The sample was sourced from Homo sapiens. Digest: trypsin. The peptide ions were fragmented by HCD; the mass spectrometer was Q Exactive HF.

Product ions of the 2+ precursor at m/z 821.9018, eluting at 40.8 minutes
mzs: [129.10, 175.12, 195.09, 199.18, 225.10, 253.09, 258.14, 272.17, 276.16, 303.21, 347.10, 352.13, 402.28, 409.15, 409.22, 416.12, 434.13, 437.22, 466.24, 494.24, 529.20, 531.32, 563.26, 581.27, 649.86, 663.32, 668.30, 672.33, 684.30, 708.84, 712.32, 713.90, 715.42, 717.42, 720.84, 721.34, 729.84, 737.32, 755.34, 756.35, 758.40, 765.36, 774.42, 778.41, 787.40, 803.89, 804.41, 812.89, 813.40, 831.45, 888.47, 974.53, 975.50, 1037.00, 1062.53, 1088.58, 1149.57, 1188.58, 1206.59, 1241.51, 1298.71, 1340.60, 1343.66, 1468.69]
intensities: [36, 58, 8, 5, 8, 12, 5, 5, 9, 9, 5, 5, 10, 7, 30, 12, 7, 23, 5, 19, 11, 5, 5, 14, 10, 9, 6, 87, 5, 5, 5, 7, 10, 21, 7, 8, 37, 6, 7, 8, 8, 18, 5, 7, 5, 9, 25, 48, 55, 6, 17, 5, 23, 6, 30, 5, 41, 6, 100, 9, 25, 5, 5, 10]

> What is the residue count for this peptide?
Peptide length = 16 residues.

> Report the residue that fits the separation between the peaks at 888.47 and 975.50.
It works out to 87.03, which fits serine (S) (residue mass 87.03).

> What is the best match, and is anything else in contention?
LADHGSSSGGGWEVKR 0.99

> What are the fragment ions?
175.12  y1+
195.09  int. HG
225.10  int. DH-CO
253.09  int. DH
303.21  y2+
402.28  y3+
409.22  a4+
437.22  b4+
466.24  a5+
494.24  b5+
531.32  y4+
563.26  b6-H2O+
581.27  b6+
663.32  y13-H2O++
668.30  b7+
672.33  y13++
717.42  y5+
720.84  y14-H2O++
721.34  y14-NH3++
729.84  y14++
737.32  b8-H2O+
755.34  b8+
756.35  y15-H2O++
765.36  y15++
774.42  y6+
812.89  prec-H2O++
813.40  prec-NH3++
831.45  y7+
888.47  y8+
975.50  y9+
1062.53  y10+
1149.57  y11+
1188.58  y12-H2O+
1206.59  y12+
1241.51  b13+
1340.60  b14+
1343.66  y13+
1468.69  b15+

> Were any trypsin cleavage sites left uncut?
1, on the C-terminal side of K15.

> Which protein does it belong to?
Isoform 5 of RNA-binding protein 10 (RBM10, P98175-5), residues 33 to 48.